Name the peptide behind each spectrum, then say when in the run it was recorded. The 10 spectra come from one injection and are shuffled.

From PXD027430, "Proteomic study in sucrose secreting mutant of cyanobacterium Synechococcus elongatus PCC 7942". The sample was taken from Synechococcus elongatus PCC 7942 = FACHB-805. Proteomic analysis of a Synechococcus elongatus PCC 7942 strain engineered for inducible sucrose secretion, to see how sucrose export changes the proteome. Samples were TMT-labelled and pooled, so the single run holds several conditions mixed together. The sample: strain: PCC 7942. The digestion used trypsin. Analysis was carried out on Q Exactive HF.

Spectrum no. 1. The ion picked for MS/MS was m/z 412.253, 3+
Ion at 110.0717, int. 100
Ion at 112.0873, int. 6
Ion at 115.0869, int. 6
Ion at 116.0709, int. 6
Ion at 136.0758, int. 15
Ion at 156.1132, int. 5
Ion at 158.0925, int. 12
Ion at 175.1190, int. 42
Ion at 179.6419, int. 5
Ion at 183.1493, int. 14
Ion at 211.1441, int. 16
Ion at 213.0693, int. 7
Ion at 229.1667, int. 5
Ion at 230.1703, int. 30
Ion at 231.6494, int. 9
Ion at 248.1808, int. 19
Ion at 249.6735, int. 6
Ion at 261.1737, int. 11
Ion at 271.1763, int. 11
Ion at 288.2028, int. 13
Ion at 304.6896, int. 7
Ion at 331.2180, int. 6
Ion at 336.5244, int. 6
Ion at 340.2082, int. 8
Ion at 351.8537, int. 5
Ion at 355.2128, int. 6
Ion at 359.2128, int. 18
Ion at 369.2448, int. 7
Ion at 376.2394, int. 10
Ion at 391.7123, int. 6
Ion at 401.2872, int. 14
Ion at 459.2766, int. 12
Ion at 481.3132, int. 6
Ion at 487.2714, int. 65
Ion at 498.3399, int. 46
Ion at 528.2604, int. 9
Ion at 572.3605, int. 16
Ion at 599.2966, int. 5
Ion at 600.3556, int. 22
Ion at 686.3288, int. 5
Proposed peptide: (+229.16)-EQLHPLIR
Estimated probability: 99%
Annotated peaks:
ion	m/z
immonium H	110.07
immonium R-17	112.09
y1-17	158.09
y1	175.12
PL-28 internal	183.15
PL internal	211.14
cleaved tag	230.17
y4(2+)	249.67
y2-17	271.18
y2	288.20
a1	331.22
b1	359.21
y3	401.29
a2	459.28
y4-17	481.31
b2	487.27
y4	498.34
a3	572.36
b3	600.36
tR = 27.1 min

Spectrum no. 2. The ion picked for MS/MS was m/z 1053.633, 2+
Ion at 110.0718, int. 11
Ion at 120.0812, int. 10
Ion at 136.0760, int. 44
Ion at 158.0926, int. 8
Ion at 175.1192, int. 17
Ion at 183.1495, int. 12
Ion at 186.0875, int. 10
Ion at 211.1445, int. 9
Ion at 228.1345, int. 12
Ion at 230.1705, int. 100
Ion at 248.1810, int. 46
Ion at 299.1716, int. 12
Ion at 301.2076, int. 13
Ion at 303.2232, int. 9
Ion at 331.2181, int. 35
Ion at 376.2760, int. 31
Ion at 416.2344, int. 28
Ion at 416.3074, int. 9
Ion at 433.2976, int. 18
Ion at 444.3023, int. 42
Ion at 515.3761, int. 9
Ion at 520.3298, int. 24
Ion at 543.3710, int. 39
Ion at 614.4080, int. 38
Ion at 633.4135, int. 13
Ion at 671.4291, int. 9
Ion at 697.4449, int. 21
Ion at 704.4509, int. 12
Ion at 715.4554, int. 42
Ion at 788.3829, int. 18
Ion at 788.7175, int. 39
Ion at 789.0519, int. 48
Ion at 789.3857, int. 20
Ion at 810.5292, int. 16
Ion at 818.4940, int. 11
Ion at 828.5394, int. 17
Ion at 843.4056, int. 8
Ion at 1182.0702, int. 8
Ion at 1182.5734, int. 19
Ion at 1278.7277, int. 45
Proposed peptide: (+229.16)-TLVATLPSYLNALSGK(+229.16)
Estimated probability: 99%
Annotated peaks:
ion	m/z
immonium Y	136.08
NA-28 internal	158.09
LP-28 internal	183.15
NA internal	186.09
LP internal	211.14
LN internal	228.13
cleaved tag	230.17
LNA internal	299.17
a1	303.22
b1	331.22
y1	376.28
a2	416.31
y2	433.30
b2	444.30
a3	515.38
y3	520.33
b3	543.37
b4	614.41
y4	633.41
b5-18	697.44
y5	704.45
b5	715.46
b6-18	810.53
y6	818.49
b6	828.54
y10	1278.73
tR = 89.8 min

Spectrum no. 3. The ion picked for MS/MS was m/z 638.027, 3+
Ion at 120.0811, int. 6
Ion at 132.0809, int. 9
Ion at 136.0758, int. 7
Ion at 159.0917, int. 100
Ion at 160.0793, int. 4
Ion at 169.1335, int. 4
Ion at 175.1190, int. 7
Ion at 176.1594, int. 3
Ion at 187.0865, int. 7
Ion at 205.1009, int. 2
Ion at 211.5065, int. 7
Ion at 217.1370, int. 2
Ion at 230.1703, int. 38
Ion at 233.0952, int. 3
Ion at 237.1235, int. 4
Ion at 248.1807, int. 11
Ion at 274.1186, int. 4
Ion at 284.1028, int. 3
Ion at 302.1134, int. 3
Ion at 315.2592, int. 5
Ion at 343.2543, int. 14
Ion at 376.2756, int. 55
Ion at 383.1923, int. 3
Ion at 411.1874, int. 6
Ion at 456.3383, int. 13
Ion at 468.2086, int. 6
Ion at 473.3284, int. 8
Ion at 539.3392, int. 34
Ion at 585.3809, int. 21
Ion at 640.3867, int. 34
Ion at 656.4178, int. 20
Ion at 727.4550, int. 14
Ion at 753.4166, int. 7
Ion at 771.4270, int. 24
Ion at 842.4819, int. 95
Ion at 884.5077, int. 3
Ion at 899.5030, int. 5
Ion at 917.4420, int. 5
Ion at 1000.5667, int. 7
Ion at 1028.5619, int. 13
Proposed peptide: (+229.16)-LIEAADWLMTYK(+229.16)
Estimated probability: 99%
Annotated peaks:
ion	m/z
immonium Y	136.08
immonium W	159.09
MT-28 internal	205.10
cleaved tag	230.17
MT internal	233.10
DW-28 internal	274.12
DW internal	302.11
a1	315.26
b1	343.25
y1	376.28
b2	456.34
y2	539.34
b3	585.38
y3	640.39
b4	656.42
b5	727.46
y4-18	753.42
y4	771.43
b6	842.48
y5	884.51
a7	1000.57
b7	1028.56
tR = 100.6 min

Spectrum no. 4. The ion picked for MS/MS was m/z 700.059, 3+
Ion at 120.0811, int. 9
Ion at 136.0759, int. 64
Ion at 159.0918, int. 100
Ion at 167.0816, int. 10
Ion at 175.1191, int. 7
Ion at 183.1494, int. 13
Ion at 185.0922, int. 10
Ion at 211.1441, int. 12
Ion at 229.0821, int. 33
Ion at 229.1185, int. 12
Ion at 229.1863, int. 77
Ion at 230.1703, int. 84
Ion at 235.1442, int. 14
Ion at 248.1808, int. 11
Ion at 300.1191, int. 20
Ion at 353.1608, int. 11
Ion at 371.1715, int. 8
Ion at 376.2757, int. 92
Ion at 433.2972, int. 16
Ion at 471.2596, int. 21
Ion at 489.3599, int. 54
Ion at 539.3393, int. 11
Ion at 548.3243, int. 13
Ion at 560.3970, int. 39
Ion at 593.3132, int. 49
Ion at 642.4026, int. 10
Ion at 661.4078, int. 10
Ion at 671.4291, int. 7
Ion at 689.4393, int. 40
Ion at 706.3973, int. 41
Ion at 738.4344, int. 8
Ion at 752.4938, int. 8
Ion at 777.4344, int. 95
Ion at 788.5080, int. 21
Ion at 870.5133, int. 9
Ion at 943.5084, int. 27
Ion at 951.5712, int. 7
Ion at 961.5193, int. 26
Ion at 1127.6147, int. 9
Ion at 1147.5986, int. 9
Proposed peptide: (+229.16)-TFDLAPSWYVEALK(+229.16)
Estimated probability: 99%
Annotated peaks:
ion	m/z
immonium F	120.08
immonium Y	136.08
immonium W	159.09
PS-18 internal	167.08
PS internal	185.09
DL internal	229.12
cleaved tag	230.17
PSW-18 internal	353.16
PSW internal	371.17
y1	376.28
y2	489.36
y3	560.40
b3	593.31
y4-18	671.43
y4	689.44
b4	706.40
b5	777.43
y5	788.51
b7-18	943.51
y6	951.57
b7	961.52
b8	1147.60
tR = 93.2 min

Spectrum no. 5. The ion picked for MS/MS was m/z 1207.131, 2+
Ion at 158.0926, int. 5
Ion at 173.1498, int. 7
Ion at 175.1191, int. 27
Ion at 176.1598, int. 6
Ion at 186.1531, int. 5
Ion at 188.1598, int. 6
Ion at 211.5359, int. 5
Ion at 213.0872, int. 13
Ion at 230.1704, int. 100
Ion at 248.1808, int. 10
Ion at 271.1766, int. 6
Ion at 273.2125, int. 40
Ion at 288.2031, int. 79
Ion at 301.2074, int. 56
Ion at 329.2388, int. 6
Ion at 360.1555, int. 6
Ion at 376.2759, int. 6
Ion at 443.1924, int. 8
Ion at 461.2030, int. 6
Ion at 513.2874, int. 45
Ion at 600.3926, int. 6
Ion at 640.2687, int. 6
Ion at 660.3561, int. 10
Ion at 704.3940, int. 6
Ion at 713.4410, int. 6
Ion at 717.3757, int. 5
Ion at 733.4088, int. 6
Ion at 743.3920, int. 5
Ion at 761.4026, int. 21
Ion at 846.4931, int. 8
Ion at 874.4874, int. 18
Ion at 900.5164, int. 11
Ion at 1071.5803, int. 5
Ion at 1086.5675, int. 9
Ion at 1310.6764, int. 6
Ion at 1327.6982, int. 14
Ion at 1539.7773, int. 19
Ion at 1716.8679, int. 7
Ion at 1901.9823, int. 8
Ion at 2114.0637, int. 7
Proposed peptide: (+229.16)-APDFTLPDQQGNPVSLTDLR
Estimated probability: 99%
Annotated peaks:
ion	m/z
y1-17	158.09
y1	175.12
PD internal	213.09
cleaved tag	230.17
y2-17	271.18
a1	273.21
y2	288.20
b1	301.21
PDF internal	360.16
PDFT internal	461.20
b3	513.29
PDQQGN internal	640.27
b4	660.36
y6	704.39
a5	733.41
b5-18	743.39
b5	761.40
a6	846.49
b6	874.49
y8	900.52
y10	1071.58
b8	1086.57
y12-17	1310.68
y12	1327.70
y14	1539.78
tR = 80.3 min

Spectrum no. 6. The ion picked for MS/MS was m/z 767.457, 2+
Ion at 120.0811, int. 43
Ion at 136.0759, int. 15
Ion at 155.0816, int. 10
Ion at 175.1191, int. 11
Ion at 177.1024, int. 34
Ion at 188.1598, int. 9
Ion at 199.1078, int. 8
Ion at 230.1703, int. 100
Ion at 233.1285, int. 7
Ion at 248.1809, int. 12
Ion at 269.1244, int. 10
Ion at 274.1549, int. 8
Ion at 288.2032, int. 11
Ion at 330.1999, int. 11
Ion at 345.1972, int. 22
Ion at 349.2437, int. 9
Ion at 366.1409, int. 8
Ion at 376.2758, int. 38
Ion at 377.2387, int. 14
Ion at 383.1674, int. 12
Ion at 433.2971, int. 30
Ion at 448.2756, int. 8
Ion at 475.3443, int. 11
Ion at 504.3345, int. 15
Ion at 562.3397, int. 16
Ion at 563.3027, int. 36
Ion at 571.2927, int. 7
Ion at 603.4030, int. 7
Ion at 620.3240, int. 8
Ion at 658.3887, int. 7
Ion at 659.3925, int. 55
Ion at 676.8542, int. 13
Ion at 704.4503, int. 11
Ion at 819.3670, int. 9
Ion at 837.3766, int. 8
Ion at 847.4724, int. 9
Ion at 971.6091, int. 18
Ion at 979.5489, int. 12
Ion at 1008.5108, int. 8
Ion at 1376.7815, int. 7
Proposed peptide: (+229.16)-FADGPITVQK(+229.16)
Estimated probability: 99%
Annotated peaks:
ion	m/z
immonium F	120.08
cleaved tag	230.17
a1	349.24
y1	376.28
b1	377.24
b2	448.28
y2	504.33
b3	563.30
y3	603.40
b4	620.32
y4	704.45
y7	971.61
tR = 54.5 min

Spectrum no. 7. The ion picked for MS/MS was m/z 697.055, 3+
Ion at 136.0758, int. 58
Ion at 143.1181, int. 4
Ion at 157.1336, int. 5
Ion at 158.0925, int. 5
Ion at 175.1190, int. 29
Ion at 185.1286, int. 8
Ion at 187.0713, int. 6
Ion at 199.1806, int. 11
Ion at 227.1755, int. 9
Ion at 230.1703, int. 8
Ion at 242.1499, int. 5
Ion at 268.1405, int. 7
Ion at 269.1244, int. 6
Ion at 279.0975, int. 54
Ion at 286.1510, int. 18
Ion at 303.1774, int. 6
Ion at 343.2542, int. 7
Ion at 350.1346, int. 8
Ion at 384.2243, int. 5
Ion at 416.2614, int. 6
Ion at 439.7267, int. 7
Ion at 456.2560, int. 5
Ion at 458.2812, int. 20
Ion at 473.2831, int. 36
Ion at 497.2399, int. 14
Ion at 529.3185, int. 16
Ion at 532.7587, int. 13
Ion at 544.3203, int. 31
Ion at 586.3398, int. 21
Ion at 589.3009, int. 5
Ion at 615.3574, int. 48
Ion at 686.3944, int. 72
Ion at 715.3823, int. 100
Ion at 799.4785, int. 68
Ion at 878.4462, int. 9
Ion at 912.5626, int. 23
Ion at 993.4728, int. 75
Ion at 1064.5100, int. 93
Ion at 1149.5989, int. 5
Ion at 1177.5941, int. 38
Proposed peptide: (+229.16)-LDAGEYDALILAAAGLQR
Estimated probability: 99%
Annotated peaks:
ion	m/z
immonium Y	136.08
AL-28 internal	157.13
y1-17	158.09
y1	175.12
AL internal	185.13
DA internal	187.07
LI-28 internal	199.18
LI internal	227.18
cleaved tag	230.17
LQ internal	242.15
YD internal	279.10
y2-17	286.15
y2	303.18
b1	343.25
GEY internal	350.13
y3	416.26
y4-17	456.26
b2	458.28
y4	473.28
b3	529.32
y5	544.32
b4	586.34
y6	615.36
y7	686.39
b5	715.38
y8	799.48
b6	878.45
y9	912.56
b7	993.47
b8	1064.51
a9	1149.60
b9	1177.59
tR = 101.3 min

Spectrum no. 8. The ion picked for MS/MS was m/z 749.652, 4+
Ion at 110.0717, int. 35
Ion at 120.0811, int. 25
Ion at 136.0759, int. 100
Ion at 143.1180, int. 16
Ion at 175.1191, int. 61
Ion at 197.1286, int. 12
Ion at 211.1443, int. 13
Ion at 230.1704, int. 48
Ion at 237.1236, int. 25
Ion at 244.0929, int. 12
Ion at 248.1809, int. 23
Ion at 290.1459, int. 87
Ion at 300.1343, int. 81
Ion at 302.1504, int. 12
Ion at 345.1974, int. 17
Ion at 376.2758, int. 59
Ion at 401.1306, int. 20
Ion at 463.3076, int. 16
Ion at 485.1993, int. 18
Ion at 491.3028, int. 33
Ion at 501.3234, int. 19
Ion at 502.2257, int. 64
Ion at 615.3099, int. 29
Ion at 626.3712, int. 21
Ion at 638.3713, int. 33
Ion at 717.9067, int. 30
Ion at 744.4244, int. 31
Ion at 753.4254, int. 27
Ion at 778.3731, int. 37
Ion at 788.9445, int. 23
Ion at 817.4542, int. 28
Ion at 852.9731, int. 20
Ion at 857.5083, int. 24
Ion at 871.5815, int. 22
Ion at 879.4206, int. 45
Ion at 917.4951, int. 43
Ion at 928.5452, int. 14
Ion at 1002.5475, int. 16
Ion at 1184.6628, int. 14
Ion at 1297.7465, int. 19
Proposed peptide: (+229.16)-SIAWGIAQQLHAAGAELGITYLPDDR
Estimated probability: 99%
Annotated peaks:
ion	m/z
immonium H	110.07
immonium Y	136.08
y1	175.12
LP internal	211.14
cleaved tag	230.17
y2	290.15
y4-17	485.20
b3	501.32
y4	502.23
y5	615.31
b11(2+)	717.91
b5	744.42
b12(2+)	753.43
y6	778.37
b13(2+)	788.94
b14(2+)	817.45
b15(2+)	852.97
b6	857.51
y7	879.42
b16(2+)	917.50
b7	928.55
b18(2+)	1002.55
b9	1184.66
b10	1297.75
tR = 95.2 min

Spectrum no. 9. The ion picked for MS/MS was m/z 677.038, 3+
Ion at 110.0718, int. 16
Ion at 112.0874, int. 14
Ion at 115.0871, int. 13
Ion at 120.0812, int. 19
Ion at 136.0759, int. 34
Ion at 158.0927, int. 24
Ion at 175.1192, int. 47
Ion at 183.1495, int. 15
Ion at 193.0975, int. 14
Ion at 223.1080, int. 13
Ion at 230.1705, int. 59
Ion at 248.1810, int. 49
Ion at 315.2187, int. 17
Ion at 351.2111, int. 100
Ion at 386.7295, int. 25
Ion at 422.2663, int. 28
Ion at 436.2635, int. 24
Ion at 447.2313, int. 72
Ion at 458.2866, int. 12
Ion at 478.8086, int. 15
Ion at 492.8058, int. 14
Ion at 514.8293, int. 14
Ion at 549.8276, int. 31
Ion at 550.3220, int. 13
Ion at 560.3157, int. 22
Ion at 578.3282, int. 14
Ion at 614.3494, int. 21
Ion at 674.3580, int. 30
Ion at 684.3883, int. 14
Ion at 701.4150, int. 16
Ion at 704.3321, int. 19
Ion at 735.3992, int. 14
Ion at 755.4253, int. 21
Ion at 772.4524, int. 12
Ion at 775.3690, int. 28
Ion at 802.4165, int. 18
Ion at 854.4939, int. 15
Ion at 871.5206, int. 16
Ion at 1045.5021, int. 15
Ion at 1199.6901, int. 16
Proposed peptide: (+229.16)-SRIDAVLNEQNLGASGR
Estimated probability: 99%
Annotated peaks:
ion	m/z
immonium R-17	112.09
y1-17	158.09
y1	175.12
cleaved tag	230.17
b4(2+)	351.21
b5(2+)	386.73
b6(2+)	436.26
y5	447.23
b7(2+)	492.81
b8(2+)	549.83
y6	560.32
b9(2+)	614.35
y7	674.36
b4-17	684.39
b4	701.42
b11(2+)	735.40
b5-17	755.43
b5	772.45
y8	802.42
b6-17	854.49
b6	871.52
y10	1045.50
tR = 43.0 min

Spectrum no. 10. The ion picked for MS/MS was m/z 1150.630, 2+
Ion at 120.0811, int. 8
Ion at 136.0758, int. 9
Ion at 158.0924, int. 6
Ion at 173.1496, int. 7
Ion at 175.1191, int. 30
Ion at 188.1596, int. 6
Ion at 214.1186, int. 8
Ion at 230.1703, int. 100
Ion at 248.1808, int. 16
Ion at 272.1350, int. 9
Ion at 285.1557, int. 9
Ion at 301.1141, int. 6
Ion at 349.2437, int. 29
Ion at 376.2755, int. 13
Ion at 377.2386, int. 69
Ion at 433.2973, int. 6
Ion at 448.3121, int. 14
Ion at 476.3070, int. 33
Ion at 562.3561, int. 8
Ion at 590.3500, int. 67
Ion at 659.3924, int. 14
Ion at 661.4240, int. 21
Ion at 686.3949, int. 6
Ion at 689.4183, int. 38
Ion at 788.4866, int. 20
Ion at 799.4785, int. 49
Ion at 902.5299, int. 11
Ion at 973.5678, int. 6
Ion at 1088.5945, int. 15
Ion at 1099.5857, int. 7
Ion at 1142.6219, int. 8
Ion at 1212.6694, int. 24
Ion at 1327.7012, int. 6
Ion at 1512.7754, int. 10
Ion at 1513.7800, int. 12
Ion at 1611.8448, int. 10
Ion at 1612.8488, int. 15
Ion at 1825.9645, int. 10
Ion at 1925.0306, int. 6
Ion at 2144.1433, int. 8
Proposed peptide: (+229.16)-FVNVVNADLANDLGNLLNR
Estimated probability: 99%
Annotated peaks:
ion	m/z
immonium F	120.08
y1-17	158.09
y1	175.12
VN internal	214.12
cleaved tag	230.17
y2-17	272.14
VNA internal	285.16
NAD internal	301.11
a1	349.24
b1	377.24
a2	448.31
b2	476.31
a3	562.36
b3	590.35
a4	661.42
y6	686.39
b4	689.42
b5	788.49
y7	799.48
b6	902.53
b7	973.57
b8	1088.59
y10	1099.59
y11	1212.67
y12	1327.70
y14	1512.78
y14 iso1	1513.78
y15	1611.84
y15 iso1	1612.85
tR = 100.4 min